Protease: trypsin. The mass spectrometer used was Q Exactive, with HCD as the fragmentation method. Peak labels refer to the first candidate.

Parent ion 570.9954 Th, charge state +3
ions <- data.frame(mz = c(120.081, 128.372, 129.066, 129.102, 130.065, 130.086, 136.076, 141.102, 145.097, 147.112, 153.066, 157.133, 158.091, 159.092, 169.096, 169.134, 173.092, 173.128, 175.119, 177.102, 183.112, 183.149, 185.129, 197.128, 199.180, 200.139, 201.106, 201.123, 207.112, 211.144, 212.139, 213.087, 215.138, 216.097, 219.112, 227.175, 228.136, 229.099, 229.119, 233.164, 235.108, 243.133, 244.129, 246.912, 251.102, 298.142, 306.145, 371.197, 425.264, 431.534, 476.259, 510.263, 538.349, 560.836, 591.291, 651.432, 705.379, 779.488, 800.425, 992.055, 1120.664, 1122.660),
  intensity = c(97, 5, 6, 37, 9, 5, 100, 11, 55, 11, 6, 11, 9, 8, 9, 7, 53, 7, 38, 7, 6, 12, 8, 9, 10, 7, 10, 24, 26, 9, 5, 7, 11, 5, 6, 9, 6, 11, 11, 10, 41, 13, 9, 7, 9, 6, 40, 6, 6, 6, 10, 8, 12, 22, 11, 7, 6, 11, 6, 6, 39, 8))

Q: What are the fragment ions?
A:
y1 175.119
y3 425.264
y4 538.349
y5 651.432
y6 779.488
y9 1120.664
y9++ 560.836
b2 173.092
b3 244.129
y1-NH3 158.091
a2 145.097
int AAY 306.145
imm Y 136.076

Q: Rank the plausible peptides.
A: TAAYAIPMLQLLLHR
Est. probability: 0.99

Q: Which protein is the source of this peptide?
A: Probable ATP-dependent RNA helicase DDX56 (DDX56, Q9NY93), residues 58 to 72.

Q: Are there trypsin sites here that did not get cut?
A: Count: 0.